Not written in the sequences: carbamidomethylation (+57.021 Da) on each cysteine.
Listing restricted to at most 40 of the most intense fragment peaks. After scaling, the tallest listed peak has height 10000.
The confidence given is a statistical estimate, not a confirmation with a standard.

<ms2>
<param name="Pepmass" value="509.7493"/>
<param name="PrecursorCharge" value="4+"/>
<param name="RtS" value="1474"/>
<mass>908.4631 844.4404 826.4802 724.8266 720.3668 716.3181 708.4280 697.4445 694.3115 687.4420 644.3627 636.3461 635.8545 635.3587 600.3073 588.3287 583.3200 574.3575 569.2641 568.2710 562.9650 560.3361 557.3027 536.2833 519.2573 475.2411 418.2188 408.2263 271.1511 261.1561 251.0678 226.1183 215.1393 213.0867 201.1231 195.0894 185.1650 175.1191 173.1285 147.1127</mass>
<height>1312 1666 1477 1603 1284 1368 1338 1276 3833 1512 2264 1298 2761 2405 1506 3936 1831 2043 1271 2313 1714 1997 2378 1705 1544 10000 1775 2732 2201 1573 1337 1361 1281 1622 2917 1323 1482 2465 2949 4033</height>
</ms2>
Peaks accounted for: 147.1127: y1, 261.1561: y2, 271.1511: b2, 408.2263: y3, 418.2188: b3, 475.2411: b4, 519.2573: y4-NH3, 536.2833: y4, 588.3287: b5, 694.3115: b12 2+, 716.3181: y12-NH3 2+, 724.8266: y12 2+
Proposed peptide: RNFGLCTEHTGNLQFNK (prob. 99%)
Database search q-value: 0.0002
Observed mass: 2034.968 Da
Residues the ladder does not order: R1-N2, C6-N12

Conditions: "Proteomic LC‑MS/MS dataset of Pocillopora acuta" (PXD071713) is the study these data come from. Taxon: Pocillopora acuta. The study asks which coral proteins change at the onset of metamorphosis, from swimming planula to the metamorphosis-committed settler (stage 4). Pools of larvae from distinct brooding Pocillopora acuta parent colonies were sampled at both stages to consider maternal carry-over effects. Enzyme used for proteolysis: trypsin. The spectra come from Q Exactive HF, and fragmentation was by HCD.